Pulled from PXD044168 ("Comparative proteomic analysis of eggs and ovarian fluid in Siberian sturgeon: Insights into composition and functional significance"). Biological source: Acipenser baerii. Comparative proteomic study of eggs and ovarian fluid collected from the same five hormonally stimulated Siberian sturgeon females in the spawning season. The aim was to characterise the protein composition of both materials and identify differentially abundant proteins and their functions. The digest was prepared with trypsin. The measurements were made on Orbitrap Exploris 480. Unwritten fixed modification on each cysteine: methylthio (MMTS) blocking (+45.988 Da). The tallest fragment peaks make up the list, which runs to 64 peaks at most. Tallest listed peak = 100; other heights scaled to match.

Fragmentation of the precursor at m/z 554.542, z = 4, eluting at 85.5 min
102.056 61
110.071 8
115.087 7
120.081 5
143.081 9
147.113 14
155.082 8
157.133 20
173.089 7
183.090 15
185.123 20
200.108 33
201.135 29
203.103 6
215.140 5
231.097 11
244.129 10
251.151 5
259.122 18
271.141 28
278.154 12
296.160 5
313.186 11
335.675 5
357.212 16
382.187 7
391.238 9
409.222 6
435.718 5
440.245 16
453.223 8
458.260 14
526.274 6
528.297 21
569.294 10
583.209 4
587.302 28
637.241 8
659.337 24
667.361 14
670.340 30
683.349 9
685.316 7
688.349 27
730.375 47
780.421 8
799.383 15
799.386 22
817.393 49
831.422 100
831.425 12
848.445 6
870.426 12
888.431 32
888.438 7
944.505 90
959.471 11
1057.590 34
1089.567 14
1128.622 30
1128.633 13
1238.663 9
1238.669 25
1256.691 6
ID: KDITETEAAQALLTAMHLMK (99%)
Mods: none
Elemental formula: C95H163N25O31S2
Theoretical neutral mass: 2214.1388 Da
Measured neutral mass: 2214.139 Da
Ion assignments:
102.056 61 imm. E
110.071 8 imm. H
115.087 7 internal-AA-CO
120.081 5 ?
143.081 9 internal-AA
147.113 14 y1
155.082 8 ?
157.133 20 ?
173.089 7 ?
183.090 15 ?
185.123 20 ?
200.108 33 ?
201.135 29 ?
203.103 6 internal-TE-CO
215.140 5 internal-IT
231.097 11 internal-TE
244.129 10 b2
251.151 5 internal-HL
259.122 18 ?
271.141 28 internal-AAQ
278.154 12 y2
296.160 5 ?
313.186 11 internal-QAL
335.675 5 b6-H2O²⁺
357.212 16 b3
382.187 7 ?
391.238 9 y3
409.222 6 ?
435.718 5 b8-H2O²⁺
440.245 16 b4-H2O
453.223 8 ?
458.260 14 b4
526.274 6 ?
528.297 21 y4
569.294 10 b5-H2O
583.209 4 ?
587.302 28 b5
637.241 8 ?
659.337 24 y5
667.361 14 ?
670.340 30 b6-H2O
683.349 9 ?
685.316 7 ?
688.349 27 b6
730.375 47 y6
780.421 8 ?
799.383 15 b7-H2O
799.386 22 ?
817.393 49 b7
831.422 100 y7
831.425 12 ?
848.445 6 ?
870.426 12 b8-H2O
888.431 32 b8
888.438 7 ?
944.505 90 y8
959.471 11 b9
1057.590 34 y9
1089.567 14 ?
1128.622 30 y10
1128.633 13 ?
1238.663 9 ?
1238.669 25 y11-H2O
1256.691 6 y11